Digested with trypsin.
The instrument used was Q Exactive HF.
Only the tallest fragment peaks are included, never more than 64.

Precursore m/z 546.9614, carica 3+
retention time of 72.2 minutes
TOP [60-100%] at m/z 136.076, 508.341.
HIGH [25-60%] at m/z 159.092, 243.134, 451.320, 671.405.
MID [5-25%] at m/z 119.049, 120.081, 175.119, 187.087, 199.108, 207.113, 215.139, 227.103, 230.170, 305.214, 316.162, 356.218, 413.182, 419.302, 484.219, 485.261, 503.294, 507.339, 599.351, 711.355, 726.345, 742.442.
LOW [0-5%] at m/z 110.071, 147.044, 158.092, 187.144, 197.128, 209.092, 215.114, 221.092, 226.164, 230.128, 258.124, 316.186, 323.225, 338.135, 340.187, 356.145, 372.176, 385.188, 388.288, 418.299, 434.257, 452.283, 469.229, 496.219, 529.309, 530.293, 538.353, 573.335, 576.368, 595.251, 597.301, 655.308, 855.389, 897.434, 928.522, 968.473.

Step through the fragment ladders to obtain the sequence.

In neutral form, the 3+ precursor at m/z 546.9614 has a mass of 1637.862 Da.

We read the y series from the C-terminus, starting from water plus a proton (19.018):
y1 451.320: +432.302 = K(+304.21)
y2 508.341: +57.021 = G
y3 671.405: +163.064 = Y
y4 742.442: +71.037 = A
y5 928.522: +186.080 = W
Interval from the last y ion to the full peptide (MH+): 710.35 = a gap (residues unknown)

b ions: N-terminus first, starting mass one proton (1.007):
b2 243.134: +242.127 = a mass that would fit E + L/I
b3 356.218: +113.084 = L/I
b4 485.261: +129.043 = E
b6 711.355: +226.094 = a mass that would fit E + P
b7 897.434: +186.079 = W
b8 968.473: +71.039 = A
Delta mass, final b ion to full peptide (MH+ minus water): 652.39 = a gap (residues unknown)

What the steps support is <gap 242.127>LE<gap 226.094>WAYGK[TMTpro]; they leave the rest open. Any L could be I.

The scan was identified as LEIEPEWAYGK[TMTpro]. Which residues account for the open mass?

242.127 Da is LE, whose residues add up to 242.127.
226.094 Da is PE, whose residues add up to 226.095.
Calculated mass 1637.863 Da; observed 1637.862 Da.

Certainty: almost certain, 99%
Identified fragments: 136.076 imm(Y), 508.341 y2, 159.092 imm(W), 671.405 y3, 243.134 b2, 451.320 y1, 215.139 a2, 227.103 int(EP), 413.182 int(PEW), 742.442 y4, 484.219 int(PEWA), 305.214 intact tag, 485.261 b4, 199.108 int(EP-CO), 711.355 b6, 356.218 b3, 338.135 int(EPE-H2O), 469.229 int(EIEP), 258.124 int(WA), 928.522 y5, 372.176 int(EIE), 340.187 int(IEP), 356.145 int(EPE), 226.164 y1 2+, 209.092 int(EP-H2O), 221.092 int(YG), 230.128 int(WA-CO), 968.473 b8, 897.434 b7